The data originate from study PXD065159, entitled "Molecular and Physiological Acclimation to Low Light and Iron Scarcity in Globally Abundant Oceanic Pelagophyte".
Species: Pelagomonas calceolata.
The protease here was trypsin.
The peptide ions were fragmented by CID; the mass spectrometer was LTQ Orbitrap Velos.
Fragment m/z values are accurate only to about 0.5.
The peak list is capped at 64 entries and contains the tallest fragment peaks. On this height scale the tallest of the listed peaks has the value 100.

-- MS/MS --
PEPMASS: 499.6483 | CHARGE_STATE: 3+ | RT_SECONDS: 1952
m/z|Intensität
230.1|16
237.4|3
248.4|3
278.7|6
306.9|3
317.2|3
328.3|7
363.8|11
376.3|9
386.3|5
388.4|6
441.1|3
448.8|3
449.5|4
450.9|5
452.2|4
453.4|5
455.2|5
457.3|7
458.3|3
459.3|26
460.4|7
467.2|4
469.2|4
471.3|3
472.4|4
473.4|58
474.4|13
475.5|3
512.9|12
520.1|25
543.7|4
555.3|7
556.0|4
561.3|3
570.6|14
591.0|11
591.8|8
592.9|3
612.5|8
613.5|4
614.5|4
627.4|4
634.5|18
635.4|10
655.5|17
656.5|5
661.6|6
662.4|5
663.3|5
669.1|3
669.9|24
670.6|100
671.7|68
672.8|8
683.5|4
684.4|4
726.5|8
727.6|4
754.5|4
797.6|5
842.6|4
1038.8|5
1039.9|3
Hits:
#1 (+229.16)-SAAPVAAARPK(+229.16) (0.99)
Modifications: a TMT 6/10/11-plex tag on the N-terminus and a TMT 6/10/11-plex tag on K11; Elemental formula: C61[13C]8H119N17[15N]2O17; Mass error: -0.6 ppm; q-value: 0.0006
Explained peaks:
230.1 b3^2
317.2 b1
328.3 b5^2
363.8 b6^2
376.3 y1
386.3 y5^2
459.3 b3
460.4 b3 iso1
471.3 y7^2
473.4 y2
474.4 y2 iso1
512.9 b9^2
520.1 y8^2
561.3 b10^2
591.0 y10^2
655.5 b5
656.5 b5 iso1
726.5 b6
727.6 b6 iso1
754.5 y5-NH3
797.6 b7
842.6 y6
1038.8 y8
1039.9 y8 iso1